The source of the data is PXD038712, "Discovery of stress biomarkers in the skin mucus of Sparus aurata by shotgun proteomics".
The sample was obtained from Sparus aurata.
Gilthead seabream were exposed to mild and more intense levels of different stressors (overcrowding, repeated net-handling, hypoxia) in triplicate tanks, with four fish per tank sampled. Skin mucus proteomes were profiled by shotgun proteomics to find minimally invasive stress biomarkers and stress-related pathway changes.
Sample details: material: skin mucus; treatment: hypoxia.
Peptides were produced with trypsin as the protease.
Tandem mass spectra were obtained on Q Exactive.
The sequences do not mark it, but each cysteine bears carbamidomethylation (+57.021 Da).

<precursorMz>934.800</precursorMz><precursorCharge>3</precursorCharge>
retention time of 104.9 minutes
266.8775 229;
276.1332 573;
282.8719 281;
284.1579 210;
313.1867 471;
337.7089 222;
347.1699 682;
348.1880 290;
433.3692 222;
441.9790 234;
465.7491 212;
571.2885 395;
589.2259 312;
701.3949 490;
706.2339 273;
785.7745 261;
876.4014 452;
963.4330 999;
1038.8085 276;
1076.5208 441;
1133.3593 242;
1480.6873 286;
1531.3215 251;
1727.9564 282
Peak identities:
y3+ +SNK: 348.1880
y8+: 876.4014
y9+ +S: 963.4330
y10+ +I: 1076.5208
b2+ +FQ: 276.1332
b3+ +A: 347.1699
b6+ +LQI: 701.3949
b5-NH3+: 571.2885
int. QAL: 313.1867
First choice: FQALQIPEPVDTQTSAISAQEAESNK
P(correct): 90%
Elemental formula: C120H192N32O45 | Calculated monoisotopic mass: 2801.3719 Da | Share of listed intensity explained: 56% | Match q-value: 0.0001